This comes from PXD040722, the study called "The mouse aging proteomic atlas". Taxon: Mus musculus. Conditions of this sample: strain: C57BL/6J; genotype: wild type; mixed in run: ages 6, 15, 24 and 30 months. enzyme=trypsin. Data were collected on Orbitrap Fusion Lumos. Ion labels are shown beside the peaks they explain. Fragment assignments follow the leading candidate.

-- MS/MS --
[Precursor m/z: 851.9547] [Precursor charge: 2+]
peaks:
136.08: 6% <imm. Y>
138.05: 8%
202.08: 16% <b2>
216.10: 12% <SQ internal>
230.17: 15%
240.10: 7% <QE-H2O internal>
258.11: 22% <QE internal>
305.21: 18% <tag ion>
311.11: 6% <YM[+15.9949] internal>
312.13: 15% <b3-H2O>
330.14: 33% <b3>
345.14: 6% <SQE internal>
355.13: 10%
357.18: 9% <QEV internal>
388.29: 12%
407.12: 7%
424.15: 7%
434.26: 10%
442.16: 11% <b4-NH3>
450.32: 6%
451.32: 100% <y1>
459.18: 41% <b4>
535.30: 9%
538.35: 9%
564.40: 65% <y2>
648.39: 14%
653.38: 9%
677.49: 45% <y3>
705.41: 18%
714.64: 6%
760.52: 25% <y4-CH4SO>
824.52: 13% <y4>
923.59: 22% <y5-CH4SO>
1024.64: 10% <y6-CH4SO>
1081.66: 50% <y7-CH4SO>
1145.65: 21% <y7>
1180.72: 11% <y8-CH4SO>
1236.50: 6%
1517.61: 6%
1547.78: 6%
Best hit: NSQEVGTYM[+15.9949]LLK[+304.2071], probability 99%
Mods: oxidation on M9 and a TMTpro tag on K12
Molecular formula: C68[13C]7H124N16[15N]2O24S
Bonds covered: 8 of 11
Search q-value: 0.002
Protein match: Alanine--glyoxylate aminotransferase 2, mitochondrial (Agxt2, Q3UEG6)
Protein's organism: Mus musculus
Measured neutral mass: 1701.895 Da
Order not fixed by the main ion series: N1-S2, G6-Y8